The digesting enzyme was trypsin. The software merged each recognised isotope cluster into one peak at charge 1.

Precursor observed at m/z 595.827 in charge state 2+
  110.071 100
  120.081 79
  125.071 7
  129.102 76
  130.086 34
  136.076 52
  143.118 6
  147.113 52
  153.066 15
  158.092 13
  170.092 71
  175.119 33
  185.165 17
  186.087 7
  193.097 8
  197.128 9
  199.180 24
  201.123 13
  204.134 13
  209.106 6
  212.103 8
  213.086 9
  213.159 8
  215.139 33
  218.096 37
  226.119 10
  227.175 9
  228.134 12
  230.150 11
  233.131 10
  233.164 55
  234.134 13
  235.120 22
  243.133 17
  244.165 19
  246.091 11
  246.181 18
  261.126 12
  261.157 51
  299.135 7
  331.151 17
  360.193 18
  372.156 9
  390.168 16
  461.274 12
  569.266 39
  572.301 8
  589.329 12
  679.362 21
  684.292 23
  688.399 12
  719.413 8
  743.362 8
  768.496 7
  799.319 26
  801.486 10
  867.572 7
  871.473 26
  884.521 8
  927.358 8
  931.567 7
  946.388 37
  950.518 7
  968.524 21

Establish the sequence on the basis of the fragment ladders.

The uncharged mass of the precursor at m/z 595.827 (2+) is 1189.639 Da.

y-ion ladder, read starting at the C-terminus, from H2O plus a proton (19.018):
y1 147.113: +128.095 = K
y2 261.157: +114.044 = N
y4 461.274: +200.117 = a gap that fits L/I + S, or T + V (order open)
y5 589.329: +128.055 = Q
y6 688.399: +99.070 = V
y7 801.486: +113.087 = L/I
Gap from the last y ion to MH+: 389.16 = a gap, left open

For the b series, read from the N-terminus and start from a proton (1.007):
b2 243.133: +242.126 = a gap that fits E + L/I, or K + N (order open)
b3 390.168: +147.035 = M(+15.99)

That gives {242.126}M(ox)LVQ{200.117}NK; these steps do not settle the rest. Each L may be isoleucine.

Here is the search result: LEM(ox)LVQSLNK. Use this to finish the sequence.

LE accounts for the 242.126 gap (calc. 242.127).
SL accounts for the 200.117 gap (calc. 200.116).
Calculated mass 1189.638 Da; observed 1189.639 Da.

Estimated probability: 99%
Fragment matches:
  129.102 y1-H2O
  130.086 y1-NH3
  147.113 y1
  215.139 a2
  243.133 b2
  261.157 y2
  372.156 b3-H2O
  390.168 b3
  461.274 y4
  572.301 y5-NH3
  589.329 y5
  688.399 y6
  801.486 y7
  884.521 y8-CH4SO